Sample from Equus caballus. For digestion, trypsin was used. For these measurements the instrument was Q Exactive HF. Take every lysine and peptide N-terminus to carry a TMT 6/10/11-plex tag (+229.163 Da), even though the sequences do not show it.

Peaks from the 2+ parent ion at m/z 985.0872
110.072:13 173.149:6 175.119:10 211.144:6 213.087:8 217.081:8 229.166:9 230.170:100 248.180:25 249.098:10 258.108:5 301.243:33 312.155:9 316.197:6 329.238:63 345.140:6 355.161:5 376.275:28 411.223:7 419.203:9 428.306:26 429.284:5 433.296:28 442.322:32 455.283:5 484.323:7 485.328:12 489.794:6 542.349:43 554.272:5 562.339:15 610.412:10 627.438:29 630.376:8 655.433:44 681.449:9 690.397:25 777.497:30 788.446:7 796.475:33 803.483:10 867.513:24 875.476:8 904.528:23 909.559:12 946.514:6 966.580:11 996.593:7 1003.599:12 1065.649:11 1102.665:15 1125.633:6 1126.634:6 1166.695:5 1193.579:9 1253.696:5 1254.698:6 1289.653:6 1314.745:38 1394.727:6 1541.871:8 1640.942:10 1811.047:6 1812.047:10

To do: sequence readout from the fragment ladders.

Precursor m/z 985.0872, charge 2+, neutral mass 1968.160 Da.

Stepping through the y ions from the C-terminus, beginning from water plus a proton (19.018):
y1 376.275: +357.257 = K(+229.16)
y2 433.296: +57.021 = G
y3 562.339: +129.043 = E
y4 690.397: +128.058 = Q
y5 803.483: +113.086 = L/I
y6 904.528: +101.045 = T
y7 1003.599: +99.071 = V
y8 1102.665: +99.066 = V
y10 1314.745: +212.080 = a gap that may be D + P (this step gives no order)
y ion 1541.871: +227.126 = a gap that may be A + R, or L/I + N, or Q + V (this step gives no order)
y ion 1640.942: +99.071 = V
MH+ - last y ion: 328.23 = V with the terminal +229.16

In the b series, reading runs from the N-terminus and begins at a proton (1.007):
b1 329.238: +328.231 = V with the terminal +229.16
b2 428.306: +99.068 = V
b3 485.328: +57.022 = G
b4 542.349: +57.021 = G
b5 655.433: +113.084 = L/I
b7 867.513: +212.080 = a gap that may be D + P (this step gives no order)
b8 966.580: +99.067 = V
b9 1065.649: +99.069 = V
b10 1166.695: +101.046 = T

Putting the steps together: VVGGL(212.080 Da)VVTLQEGK. This is not a full sequence. Mass does not tell L from I, so L stands for either.

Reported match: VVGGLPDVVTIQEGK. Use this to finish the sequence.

212.080: PD, 212.080 by calculation
Total: 1968.166 Da calculated, 1968.160 Da from the precursor.

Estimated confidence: secure, 99%
Peak identities:
tag ion: 230.170
b1: 329.238
b5: 655.433
b4: 542.349
y10: 1314.745
a1: 301.243
a5: 627.438
y1: 376.275
y2: 433.296
b2: 428.306
y4: 690.397
b7: 867.513
y6: 904.528
y3: 562.339
y8: 1102.665
y7: 1003.599
b3: 485.328
b9: 1065.649
b8: 966.580
y5: 803.483
y14: 1640.942
internal PDV: 312.155
y13: 1541.871
internal PD: 213.087
internal PDVV: 411.223
internal LP: 211.144
b10: 1166.695
internal QE: 258.108